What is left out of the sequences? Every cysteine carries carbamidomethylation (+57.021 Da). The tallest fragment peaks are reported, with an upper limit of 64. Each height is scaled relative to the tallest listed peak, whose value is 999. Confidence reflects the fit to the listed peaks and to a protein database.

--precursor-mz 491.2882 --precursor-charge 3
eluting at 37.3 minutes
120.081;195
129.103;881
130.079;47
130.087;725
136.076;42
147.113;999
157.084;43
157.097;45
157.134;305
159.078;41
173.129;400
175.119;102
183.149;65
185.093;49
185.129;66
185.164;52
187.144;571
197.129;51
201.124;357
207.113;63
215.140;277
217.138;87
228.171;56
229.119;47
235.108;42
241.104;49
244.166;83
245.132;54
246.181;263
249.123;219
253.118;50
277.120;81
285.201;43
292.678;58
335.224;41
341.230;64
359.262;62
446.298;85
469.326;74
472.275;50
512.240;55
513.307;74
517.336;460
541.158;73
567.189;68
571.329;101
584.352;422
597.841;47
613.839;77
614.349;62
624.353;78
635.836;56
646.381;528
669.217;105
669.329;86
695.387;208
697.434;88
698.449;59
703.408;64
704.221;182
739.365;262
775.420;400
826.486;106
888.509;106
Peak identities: y1 = 147.113, y1-H2O = 129.103, y1-NH3 = 130.087, y6 = 646.381, y5 = 517.336, b5 = 584.352, internal SL-CO = 173.129, y7 = 775.420, internal SL = 201.124, a2 = 157.134, y4-NH3^2 = 215.140, y2 = 246.181, b7 = 826.486, y8 = 888.509, b6 = 697.434, y4 = 446.298, b11^2 = 613.839, b4 = 469.326, b2 = 185.129, b3 = 341.230, y3 = 359.262, b5^2 = 292.678, y2-H2O = 228.171, internal DI = 229.119, internal RK = 285.201, internal AS = 159.078
Call: ALRKDIEEASLVK
Chance of being right: 0.99
Bonds covered: 11 of 12
From protein: Neurofilament medium polypeptide (NEFM, P07197)
Protein positions: 205-217
Species: Homo sapiens
Order not shown by the fragments: A1-L2

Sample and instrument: Source organism: Homo sapiens. Digestion of the proteins employed trypsin. Frag. method: HCD.